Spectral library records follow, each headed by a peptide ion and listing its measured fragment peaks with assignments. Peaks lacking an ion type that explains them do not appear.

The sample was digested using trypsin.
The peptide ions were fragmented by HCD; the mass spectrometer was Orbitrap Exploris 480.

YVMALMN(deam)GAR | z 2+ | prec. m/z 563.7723
104.05 16 imm M
136.08 100 imm Y
157.13 10 int AL-CO
175.09 6 int MA-CO
175.12 21 y1
185.13 7 int AL
203.08 8 int MA
235.14 89 a2
263.14 41 b2
303.18 30 y3
316.17 5 int MAL
394.18 7 b3
418.20 20 y4
465.22 4 b4
549.25 31 y5
662.33 32 y6
733.37 42 y7
864.41 99 y8
963.48 9 y9
Est. probability: 99%

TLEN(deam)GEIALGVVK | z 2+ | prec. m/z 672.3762
102.05 6 imm E
129.10 8 y1-H2O
130.09 2 y1-NH3
147.11 9 y1
187.07 2 int GE
187.14 100 a2
197.13 2 b2-H2O
215.14 42 b2
243.13 5 int LE
246.18 7 y2
302.10 2 int EN(deam)G
326.17 3 b3-H2O
341.22 2 int ALGV
344.18 5 b3
402.27 11 y4
498.22 3 b5-H2O
515.36 9 y5
586.39 21 y6
699.48 12 y7
885.55 11 y9
1000.57 34 y10
1111.60 10 y11-H2O
1129.61 46 y11
Est. probability: 99%

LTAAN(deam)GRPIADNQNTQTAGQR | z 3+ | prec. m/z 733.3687
101.07 6 imm Q
143.08 7 int AA
145.10 7 int TA-CO
173.09 8 int TA
175.12 9 y1
187.14 50 a2
197.13 36 b2-H2O
215.14 39 b2
268.17 31 b3-H2O
360.20 10 y3
431.24 12 y4
532.28 22 y5
660.34 19 y6
761.39 23 y7
855.42 10 y16-NH3^2+
858.41 5 y8-NH3
863.93 34 y16^2+
875.43 23 y8
912.93 14 y17-NH3^2+
921.45 42 y17^2+
956.96 43 y18^2+
983.48 10 y19-H2O^2+
983.97 30 y19-NH3^2+
992.48 100 y19^2+
1034.50 11 y20-NH3^2+
1043.01 27 y20^2+
1081.55 6 b11
1117.53 10 y10
Est. probability: 98%